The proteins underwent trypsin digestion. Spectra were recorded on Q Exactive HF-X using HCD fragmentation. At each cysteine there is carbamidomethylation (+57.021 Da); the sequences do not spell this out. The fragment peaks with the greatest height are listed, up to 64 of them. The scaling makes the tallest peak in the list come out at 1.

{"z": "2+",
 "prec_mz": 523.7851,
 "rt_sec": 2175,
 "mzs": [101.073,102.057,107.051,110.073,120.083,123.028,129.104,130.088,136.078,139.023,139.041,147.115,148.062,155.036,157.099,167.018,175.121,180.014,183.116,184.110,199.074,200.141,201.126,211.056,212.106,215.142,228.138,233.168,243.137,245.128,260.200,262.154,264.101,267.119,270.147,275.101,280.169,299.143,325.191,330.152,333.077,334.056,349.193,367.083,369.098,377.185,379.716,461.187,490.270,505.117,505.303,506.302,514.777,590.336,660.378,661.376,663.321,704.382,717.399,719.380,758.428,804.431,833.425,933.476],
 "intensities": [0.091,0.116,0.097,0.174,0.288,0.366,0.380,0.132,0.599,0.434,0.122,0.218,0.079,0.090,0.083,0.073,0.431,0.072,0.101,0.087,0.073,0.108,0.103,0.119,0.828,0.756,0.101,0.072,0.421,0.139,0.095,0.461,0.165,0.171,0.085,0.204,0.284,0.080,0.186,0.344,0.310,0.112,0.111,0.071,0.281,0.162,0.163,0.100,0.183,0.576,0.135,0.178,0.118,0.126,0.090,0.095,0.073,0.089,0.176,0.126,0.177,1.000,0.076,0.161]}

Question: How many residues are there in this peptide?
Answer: 10 residues.

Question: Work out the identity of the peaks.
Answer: y1 175.121, y2 262.154, y3 377.185, y4 490.270, y6 660.378, y7 717.399, y8 804.431, y9 933.476, b2 243.137, y2-NH3 245.128, a2 215.142, precursor-H2O²⁺ 514.777, internal GGI 228.138, imm. E 102.057

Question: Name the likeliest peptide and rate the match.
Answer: LESGGIIDSR
Est. probability: 0.99
Competing matches: n/a

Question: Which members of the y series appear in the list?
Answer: y1, y2, y3, y4, y6, y7, y8 and y9.